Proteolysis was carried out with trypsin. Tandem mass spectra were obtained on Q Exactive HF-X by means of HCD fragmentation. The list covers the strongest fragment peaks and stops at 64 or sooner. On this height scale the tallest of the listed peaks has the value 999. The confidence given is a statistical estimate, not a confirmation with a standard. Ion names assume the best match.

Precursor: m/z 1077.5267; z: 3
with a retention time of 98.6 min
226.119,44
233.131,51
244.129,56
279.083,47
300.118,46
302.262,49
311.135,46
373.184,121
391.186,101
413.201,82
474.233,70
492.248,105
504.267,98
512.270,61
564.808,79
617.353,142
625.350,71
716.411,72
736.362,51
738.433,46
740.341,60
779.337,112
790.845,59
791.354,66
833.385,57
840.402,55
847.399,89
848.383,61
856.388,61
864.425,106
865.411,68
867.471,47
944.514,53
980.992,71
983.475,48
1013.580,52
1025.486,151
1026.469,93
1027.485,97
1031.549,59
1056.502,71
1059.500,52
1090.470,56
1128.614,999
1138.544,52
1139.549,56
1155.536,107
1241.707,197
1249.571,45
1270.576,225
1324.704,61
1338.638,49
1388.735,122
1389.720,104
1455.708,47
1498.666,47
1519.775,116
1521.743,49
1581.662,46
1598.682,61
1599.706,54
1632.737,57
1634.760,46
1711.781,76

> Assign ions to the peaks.
b2-H2O+ at 226.119; b2+ at 244.129; MM[Oxidation] internal at 279.083; DPS internal at 300.118; b3-H2O+ at 373.184; y3+ at 391.186; LPSD internal at 413.201; b4-H2O+ at 474.233; b4+ at 492.248; y4+ at 504.267; PSDIV internal at 512.270; y10++ at 564.808; y5+ at 617.353; PSDIVL internal at 625.350; y6+ at 716.411; b6+ at 736.362; PFQYQD internal at 779.337; b14-H2O++ at 790.845; b14-NH3++ at 791.354; b7-NH3+ at 847.399; b15++ at 856.388; b7+ at 864.425; y8+ at 944.514; y18++ at 980.992; b8+ at 1027.485; y9+ at 1031.549; y10+ at 1128.614; b9+ at 1155.536; y11+ at 1241.707; b22-NH3++ at 1249.571; b10+ at 1270.576; y12+ at 1388.735; y13+ at 1519.775; b14-NH3+ at 1581.662; b14+ at 1598.682; b15+ at 1711.781

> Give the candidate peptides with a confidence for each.
1) KDFTPFQYQDPSGSLMM[Oxidation]LPSDIVLLEDK (strong, 95%)

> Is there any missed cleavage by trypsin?
Cleavage did not occur after K1; the total is 1.